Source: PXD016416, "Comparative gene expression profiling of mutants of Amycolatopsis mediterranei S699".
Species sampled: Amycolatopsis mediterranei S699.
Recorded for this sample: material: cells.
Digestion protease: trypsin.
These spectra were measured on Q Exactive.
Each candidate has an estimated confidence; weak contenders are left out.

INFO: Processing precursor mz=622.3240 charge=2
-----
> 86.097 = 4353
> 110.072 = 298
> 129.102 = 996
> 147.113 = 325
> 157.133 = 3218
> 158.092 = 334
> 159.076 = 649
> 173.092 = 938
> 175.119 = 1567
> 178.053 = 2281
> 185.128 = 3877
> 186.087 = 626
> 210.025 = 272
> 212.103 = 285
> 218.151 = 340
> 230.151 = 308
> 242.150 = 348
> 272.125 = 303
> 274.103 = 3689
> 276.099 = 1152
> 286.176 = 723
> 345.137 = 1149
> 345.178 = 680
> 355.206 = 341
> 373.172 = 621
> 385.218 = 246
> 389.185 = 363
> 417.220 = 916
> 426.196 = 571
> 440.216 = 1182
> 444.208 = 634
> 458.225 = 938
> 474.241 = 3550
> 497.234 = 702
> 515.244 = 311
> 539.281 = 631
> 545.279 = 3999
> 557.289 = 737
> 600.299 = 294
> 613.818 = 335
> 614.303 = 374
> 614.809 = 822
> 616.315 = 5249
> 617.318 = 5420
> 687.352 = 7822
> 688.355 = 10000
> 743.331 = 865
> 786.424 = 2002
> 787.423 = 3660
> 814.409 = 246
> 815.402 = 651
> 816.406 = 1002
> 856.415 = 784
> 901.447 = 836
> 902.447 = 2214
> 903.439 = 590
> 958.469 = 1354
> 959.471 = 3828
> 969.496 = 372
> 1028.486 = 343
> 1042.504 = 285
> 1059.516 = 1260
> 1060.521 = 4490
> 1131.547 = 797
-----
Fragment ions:
  86.097 L/I immonium
  157.133 a2
  158.092 y1-NH3
  159.076 internal TG
  173.092 internal AT
  175.119 y1
  185.128 b2
  186.087 internal GQ
  242.150 internal VAA
  272.125 internal GDV
  274.103 internal TGD
  286.176 b3
  345.137 internal ATGD
  373.172 internal TGDV
  417.220 y4
  440.216 b5-H2O
  458.225 b5
  474.241 y5
  539.281 b6-H2O
  545.279 y6
  557.289 b6
  616.315 y7
  687.352 y8
  786.424 y9
  901.447 y10
  958.469 y11
  1059.516 y12
Peptide candidates:
1. LATGDVAAAGGGQR - almost certain, 99%
Mods: none
Monoisotopic mass: 1242.6317 Da
Precursor error: +1.4 ppm
Bond coverage: 10 of 13
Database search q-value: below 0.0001
Protein match: LytR family transcriptional regulator (RAM_14595, A0A9R0NVJ5)
Location: 152-165
Precursor neutral mass: 1242.633 Da
Order not shown by the fragments: L1-A2, G11-Q13